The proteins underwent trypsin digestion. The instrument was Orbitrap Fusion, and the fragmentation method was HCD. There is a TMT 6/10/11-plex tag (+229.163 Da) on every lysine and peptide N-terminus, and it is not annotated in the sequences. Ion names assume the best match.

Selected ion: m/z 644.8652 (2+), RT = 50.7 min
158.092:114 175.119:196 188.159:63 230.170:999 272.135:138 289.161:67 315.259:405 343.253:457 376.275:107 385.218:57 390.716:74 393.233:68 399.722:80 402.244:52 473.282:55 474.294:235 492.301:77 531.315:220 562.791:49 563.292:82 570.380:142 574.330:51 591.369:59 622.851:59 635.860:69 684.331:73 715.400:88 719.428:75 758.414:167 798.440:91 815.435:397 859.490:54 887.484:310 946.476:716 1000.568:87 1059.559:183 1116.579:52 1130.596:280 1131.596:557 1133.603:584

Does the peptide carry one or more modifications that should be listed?
No.

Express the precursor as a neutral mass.
Multiplying (m/z − 1.00728) by 2 gives a neutral mass of 1287.716 Da.

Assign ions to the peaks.
175.119,y_1 +R
289.161,y_3 +GG
402.244,y_4 +I
473.282,y_5 +A
574.330,y_6 +T
758.414,y_8 +PS
815.435,y_9 +G
946.476,y_10 +M
343.253,b_1 +I
474.294,b_2 +M
531.315,b_3 +G
715.400,b_5 +PS
887.484,b_7 +TA
1000.568,b_8 +I
158.092,y_1-NH3
272.135,y_3-NH3
385.218,y_4-NH3
798.440,b_6-H2O
315.259,a_1
859.490,a_7
635.860,parent-H2O^2+
230.170,cleaved tag

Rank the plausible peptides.
#1 IMGPSTAIGGR: 0.99

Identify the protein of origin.
Stretchin-Mlck, isoform U (Strn-Mlck, A0A0B4KG35), residues 7058 to 7068.

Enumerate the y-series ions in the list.
y1, y3, y4, y5, y6, y8, y9 and y10.

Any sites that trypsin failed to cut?
The peptide contains none.

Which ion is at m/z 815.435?
The m/z 815.435 peak is y_9, meaning the last 9 residues (GPSTAIGGR), charge 1+.